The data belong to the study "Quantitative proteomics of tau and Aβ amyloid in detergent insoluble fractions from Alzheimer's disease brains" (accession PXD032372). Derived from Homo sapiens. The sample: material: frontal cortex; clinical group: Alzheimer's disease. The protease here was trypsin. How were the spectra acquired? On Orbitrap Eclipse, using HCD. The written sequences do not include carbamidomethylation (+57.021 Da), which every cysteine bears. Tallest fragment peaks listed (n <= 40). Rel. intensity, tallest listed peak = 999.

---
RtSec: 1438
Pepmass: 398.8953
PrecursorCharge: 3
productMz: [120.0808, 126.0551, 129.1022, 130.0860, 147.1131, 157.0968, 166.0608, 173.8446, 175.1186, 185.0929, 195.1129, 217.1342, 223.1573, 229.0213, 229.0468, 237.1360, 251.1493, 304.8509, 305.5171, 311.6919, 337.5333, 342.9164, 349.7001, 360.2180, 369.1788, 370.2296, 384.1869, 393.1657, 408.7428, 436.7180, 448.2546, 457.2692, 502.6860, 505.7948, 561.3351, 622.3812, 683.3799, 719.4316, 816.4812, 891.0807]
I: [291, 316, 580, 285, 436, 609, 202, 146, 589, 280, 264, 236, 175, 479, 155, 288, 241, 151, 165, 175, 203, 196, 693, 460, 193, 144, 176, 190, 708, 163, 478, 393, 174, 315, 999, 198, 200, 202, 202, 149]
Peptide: SPPPPPPPPRR
Posterior probability: 99%
Modifications: none
Molecular formula: C55H87N17O13
Calculated mass: 1193.6669 Da
Intensity explained: 35%
Bonds covered: 6 of 10
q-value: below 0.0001
Protein's organism: Homo sapiens
Annotation: [(157.0968, "a2+"), (175.1186, "y1+"), (185.0929, "b2+"), (311.6919, "y5++"), (337.5333, "y9+++"), (360.2180, "y6++"), (408.7428, "y7++"), (457.2692, "y8++"), (505.7948, "y9++"), (622.3812, "y5+"), (719.4316, "y6+"), (816.4812, "y7+")]